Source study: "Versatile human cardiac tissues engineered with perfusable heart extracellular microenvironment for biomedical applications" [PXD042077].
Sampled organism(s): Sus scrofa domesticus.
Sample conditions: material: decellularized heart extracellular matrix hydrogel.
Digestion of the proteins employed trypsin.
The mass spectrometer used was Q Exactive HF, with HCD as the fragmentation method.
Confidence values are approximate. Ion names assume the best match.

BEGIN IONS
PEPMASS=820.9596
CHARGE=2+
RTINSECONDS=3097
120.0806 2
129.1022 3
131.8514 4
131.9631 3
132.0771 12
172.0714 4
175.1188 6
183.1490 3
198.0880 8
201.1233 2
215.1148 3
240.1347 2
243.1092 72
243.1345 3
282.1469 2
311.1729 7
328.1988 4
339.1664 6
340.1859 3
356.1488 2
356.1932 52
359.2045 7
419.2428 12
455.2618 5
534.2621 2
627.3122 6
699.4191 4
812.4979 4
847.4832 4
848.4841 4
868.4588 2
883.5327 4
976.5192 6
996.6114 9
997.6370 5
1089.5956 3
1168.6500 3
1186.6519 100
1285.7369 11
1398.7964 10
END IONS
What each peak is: 175.1188 is y1, 201.1233 is int TV, 215.1148 is a2, 243.1092 is b2, 243.1345 is int LE, 328.1988 is a3, 339.1664 is b3-NH3, 340.1859 is int PLE, 356.1932 is b3, 419.2428 is y3, 455.2618 is b4, 534.2621 is y4, 847.4832 is y7, 976.5192 is y8, 1089.5956 is y9, 1168.6500 is y10-H2O, 1186.6519 is y10, 1285.7369 is y11, 1398.7964 is y12
Suggested sequence: (+57.02)-GQLVPLETVLDMLR
Estimated confidence: medium, 70%
Could also be: anything else (very low, 30%)
Measured neutral mass: 1639.905 Da